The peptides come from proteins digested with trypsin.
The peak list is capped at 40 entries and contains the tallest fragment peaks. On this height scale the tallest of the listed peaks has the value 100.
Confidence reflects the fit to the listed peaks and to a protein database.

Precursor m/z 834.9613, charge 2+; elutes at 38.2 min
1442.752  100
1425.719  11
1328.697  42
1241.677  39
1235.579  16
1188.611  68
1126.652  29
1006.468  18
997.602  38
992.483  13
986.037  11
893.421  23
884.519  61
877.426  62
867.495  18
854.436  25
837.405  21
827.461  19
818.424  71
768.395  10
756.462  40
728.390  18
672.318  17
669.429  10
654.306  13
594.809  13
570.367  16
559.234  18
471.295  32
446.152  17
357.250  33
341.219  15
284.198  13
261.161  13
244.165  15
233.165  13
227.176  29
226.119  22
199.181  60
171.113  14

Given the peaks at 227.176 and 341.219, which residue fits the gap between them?
Subtraction gives 114.043, which matches the residue mass of asparagine (N) (114.043).

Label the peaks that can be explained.
199.18 -> a(2) | 227.18 -> b(2) | 341.22 -> b(3) | 357.25 -> y(3) | 446.15 -> internal NSDE | 471.30 -> y(4) | 570.37 -> y(5) | 654.31 -> b(6)-H2O | 669.43 -> y(6) | 672.32 -> b(6) | 756.46 -> y(7) | 867.50 -> y(8)-NH3 | 884.52 -> y(8) | 997.60 -> y(9) | 1126.65 -> y(10) | 1241.68 -> y(11) | 1328.70 -> y(12) | 1425.72 -> y(13)-NH3 | 1442.75 -> y(13)

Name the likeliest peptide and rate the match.
- IINSDEIQSVVNPIK	high

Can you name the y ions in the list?
y3, y4, y5, y6, y7, y8, y9, y10, y11, y12 and y13.